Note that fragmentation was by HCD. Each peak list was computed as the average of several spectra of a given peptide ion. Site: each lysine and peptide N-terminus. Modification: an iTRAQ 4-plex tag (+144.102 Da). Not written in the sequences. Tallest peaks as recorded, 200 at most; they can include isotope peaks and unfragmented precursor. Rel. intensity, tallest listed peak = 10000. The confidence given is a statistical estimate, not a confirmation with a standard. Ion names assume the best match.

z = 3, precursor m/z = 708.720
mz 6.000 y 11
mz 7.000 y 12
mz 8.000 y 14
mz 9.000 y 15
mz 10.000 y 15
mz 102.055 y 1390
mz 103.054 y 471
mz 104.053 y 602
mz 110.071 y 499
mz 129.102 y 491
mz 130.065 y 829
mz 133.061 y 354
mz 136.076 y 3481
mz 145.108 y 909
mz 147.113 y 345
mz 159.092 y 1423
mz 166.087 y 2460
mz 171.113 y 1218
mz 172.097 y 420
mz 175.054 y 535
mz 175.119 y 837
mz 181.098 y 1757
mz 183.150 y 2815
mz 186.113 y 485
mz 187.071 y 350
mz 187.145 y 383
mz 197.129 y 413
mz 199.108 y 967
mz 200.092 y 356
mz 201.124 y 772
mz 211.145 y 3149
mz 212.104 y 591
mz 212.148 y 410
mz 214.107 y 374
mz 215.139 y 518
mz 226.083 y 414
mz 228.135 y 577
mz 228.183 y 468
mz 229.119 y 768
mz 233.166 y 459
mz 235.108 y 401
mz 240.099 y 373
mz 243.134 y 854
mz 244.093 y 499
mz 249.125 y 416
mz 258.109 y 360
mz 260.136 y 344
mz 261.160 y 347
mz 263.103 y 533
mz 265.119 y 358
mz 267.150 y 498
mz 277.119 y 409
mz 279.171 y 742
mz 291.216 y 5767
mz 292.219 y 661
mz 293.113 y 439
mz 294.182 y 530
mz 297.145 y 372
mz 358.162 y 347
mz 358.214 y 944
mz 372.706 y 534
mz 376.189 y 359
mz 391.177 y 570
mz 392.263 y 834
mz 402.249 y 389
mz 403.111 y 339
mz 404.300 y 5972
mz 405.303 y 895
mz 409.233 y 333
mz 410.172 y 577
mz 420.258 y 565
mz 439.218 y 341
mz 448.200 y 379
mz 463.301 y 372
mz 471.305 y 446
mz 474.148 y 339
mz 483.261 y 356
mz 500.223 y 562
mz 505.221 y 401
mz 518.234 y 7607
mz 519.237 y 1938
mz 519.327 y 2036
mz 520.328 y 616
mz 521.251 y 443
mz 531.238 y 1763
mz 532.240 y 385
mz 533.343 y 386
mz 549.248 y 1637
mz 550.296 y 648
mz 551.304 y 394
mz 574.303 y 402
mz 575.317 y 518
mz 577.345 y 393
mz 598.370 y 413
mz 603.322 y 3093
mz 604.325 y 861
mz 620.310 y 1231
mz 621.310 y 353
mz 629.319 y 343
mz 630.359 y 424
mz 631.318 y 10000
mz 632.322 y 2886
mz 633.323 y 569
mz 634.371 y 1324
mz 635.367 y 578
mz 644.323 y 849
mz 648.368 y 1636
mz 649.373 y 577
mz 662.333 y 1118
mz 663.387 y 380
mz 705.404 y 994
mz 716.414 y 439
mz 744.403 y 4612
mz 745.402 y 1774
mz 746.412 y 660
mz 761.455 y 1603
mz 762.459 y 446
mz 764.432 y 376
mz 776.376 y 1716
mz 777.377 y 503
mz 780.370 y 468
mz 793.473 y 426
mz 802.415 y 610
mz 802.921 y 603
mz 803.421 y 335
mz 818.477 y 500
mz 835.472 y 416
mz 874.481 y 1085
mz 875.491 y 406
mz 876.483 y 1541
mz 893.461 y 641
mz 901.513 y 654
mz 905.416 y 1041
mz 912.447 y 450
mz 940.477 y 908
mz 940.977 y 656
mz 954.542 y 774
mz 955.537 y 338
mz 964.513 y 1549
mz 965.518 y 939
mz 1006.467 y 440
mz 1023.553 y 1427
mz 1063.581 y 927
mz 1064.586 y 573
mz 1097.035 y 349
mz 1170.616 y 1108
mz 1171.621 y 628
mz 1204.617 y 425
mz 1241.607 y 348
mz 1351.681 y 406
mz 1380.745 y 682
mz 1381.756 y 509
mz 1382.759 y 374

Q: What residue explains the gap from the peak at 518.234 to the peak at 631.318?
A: Difference 113.084, in line with leucine or isoleucine (L/I) (residue mass 113.084).

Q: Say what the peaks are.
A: y1 +K 291.216, y2 +L 404.300, y3 +D 519.327, y4 +E 648.368, y5 +L 761.455, y6 +D 876.483, y7 +F 1023.553, y8 +F 1170.616, y10 +PL 1380.745, b1 +D 260.136, b4 +GSN 518.234, b5 +I 631.318, b6 +I 744.403, b8 +PL 954.542, y4-18 630.359, b4-18 500.223, a5 603.322, a6 716.414, int(DLE) 358.162, int(PLF) 358.214, int(FDL) 376.189, int(FFD) 410.172, int(IPLF) 471.305, int(PLFFD) 620.310, immonium E 102.055, intact tag 145.108, y1 isotope 292.219, y2 isotope 405.303, b4 isotope 519.237, y3 isotope 520.328, a5 isotope 604.325, int(PLFFD) isotope 621.310, b5 isotope 632.322, b5 2nd isotope 633.323, y4 isotope 649.373, b6 isotope 745.402, b6 2nd isotope 746.412, y5 isotope 762.459, b8 isotope 955.537, y8 isotope 1171.621, y10 isotope 1381.756, y10 2nd isotope 1382.759

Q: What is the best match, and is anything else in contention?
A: {"DGSNIIPLFFDLEDLK": "very high, 99%"}

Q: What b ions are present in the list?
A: b1, b4, b5, b6 and b8.

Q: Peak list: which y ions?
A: y1, y2, y3, y4, y5, y6, y7, y8 and y10.

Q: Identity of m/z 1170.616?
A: m/z 1170.616 is y8: the last 8 residues (FFDLEDLK), charge 1+.